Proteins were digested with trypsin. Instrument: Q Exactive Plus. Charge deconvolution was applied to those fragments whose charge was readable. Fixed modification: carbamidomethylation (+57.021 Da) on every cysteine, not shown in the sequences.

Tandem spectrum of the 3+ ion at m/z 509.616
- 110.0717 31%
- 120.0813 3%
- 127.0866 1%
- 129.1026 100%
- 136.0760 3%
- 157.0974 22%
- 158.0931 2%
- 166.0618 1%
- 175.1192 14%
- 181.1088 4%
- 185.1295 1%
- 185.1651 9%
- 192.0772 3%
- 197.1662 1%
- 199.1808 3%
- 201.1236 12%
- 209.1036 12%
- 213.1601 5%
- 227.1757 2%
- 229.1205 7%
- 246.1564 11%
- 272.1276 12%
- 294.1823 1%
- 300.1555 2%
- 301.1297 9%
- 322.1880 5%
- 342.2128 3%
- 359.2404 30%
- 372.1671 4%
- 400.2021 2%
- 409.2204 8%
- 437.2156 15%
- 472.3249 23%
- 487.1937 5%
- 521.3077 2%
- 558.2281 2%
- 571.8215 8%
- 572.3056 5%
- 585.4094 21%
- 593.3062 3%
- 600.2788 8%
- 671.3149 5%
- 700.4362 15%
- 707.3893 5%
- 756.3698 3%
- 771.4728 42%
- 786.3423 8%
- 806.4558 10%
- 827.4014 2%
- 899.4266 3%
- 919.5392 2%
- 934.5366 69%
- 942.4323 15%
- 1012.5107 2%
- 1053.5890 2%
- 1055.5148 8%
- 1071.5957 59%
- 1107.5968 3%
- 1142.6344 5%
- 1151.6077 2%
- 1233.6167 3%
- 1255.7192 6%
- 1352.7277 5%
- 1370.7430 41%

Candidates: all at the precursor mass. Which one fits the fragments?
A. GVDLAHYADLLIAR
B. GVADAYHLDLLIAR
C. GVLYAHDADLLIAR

Option A.

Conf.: near certain, 99%
Explained peaks: 129.1026 a2 | 934.5366 y8 | 1071.5957 y9 | 771.4728 y7 | 1370.7430 y12 | 110.0717 Imm-H | 359.2404 y3 | 472.3249 y4 | 157.0974 b2 | 585.4094 y5 | 437.2156 DLAH internal | 700.4362 y6 | 942.4323 b9 | 175.1192 y1 | 209.1036 AH internal | 272.1276 b3 | 201.1236 DL-CO internal | 246.1564 y2 | 301.1297 HY internal | 1055.5148 b10 | 571.8215 y10 2+ | 229.1205 DL internal | 1255.7192 y11 | 487.1937 HYAD internal | 1142.6344 y10 | 1352.7277 b13 | 322.1880 LAH internal | 372.1671 AHY internal | 181.1088 AH-CO internal | 136.0760 Imm-Y | 756.3698 b7 | 593.3062 b6 | 342.2128 y3-NH3 | 199.1808 LL-CO internal | 1053.5890 y9-H2O | 158.0931 y1-NH3 | 827.4014 b8 | 300.1555 DLA internal | 227.1757 LL internal | 185.1295 LA internal